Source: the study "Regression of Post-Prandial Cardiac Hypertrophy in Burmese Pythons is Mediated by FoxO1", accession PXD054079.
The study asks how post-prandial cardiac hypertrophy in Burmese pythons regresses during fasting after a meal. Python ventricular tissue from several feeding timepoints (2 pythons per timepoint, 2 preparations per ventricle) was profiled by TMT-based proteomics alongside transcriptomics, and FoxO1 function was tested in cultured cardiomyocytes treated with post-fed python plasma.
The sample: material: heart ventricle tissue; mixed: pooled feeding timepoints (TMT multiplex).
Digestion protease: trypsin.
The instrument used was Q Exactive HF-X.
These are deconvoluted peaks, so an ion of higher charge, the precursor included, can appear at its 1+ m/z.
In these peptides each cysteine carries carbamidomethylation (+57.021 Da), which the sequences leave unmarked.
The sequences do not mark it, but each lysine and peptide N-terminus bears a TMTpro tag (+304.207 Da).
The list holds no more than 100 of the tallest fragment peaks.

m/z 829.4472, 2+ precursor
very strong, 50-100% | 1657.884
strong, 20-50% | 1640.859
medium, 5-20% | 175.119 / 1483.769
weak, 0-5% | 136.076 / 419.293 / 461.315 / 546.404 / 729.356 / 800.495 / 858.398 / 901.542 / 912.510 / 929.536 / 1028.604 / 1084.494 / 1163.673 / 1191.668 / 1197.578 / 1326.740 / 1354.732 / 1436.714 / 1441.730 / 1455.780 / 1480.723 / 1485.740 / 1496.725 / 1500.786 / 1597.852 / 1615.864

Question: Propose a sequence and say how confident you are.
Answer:
1. RLPEEVYYER: near certain, 99%

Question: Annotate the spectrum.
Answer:
- 136.076: imm(Y)
- 175.119: y1
- 461.315: b1
- 546.404: a2
- 729.356: y5
- 800.495: b4
- 858.398: y6
- 901.542: a5
- 912.510: b5-NH3
- 929.536: b5
- 1028.604: b6
- 1084.494: y8
- 1163.673: a7
- 1191.668: b7
- 1197.578: y9
- 1326.740: a8
- 1354.732: b8
- 1455.780: a9
- 1483.769: b9
- 1657.884: precursor

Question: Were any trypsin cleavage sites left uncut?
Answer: The chain stayed uncut after R1, which makes 1.

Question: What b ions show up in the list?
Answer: b1, b4, b5, b6, b7, b8 and b9.